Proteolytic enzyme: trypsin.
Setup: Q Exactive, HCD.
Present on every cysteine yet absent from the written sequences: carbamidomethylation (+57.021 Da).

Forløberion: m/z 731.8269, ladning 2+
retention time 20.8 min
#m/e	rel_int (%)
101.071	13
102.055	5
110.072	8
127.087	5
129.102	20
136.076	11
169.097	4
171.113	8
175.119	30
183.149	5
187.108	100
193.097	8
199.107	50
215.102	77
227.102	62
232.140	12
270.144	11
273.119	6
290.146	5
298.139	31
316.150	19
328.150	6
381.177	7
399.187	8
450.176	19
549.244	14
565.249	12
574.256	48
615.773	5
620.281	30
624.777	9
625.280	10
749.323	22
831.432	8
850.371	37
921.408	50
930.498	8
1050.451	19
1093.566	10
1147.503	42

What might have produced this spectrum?
DVTPEATEAVCDR (99%)

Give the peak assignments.
102.055 imm(E), 171.113 int(AV), 175.119 y_1, 187.108 a_2, 199.107 int(TP), 215.102 b_2, 227.102 int(PE), 273.119 y_2-NH3, 290.146 y_2, 298.139 b_3-H2O, 316.150 b_3, 328.150 int(TPE), 399.187 int(TPEA), 450.176 y_3, 549.244 y_4, 565.249 y_10-H2O^2, 574.256 y_10^2, 615.773 y_11-H2O^2, 620.281 y_5, 624.777 y_11^2, 625.280 y_11^2 M+1, 749.323 y_6, 850.371 y_7, 921.408 y_8, 1050.451 y_9, 1147.503 y_10

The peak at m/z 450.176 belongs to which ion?
Peak m/z 450.176 -> y_3: the last 3 residues (CDR), charge 1+.

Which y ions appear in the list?
y1, y2, y3, y4, y5, y6, y7, y8, y9, y10 and y11.

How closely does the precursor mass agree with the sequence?
Referenced to the computed m/z of 731.8276, the error is -0.9 ppm.

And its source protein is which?
Molybdopterin adenylyltransferase (mog, B6ERR6), residues 83 to 95.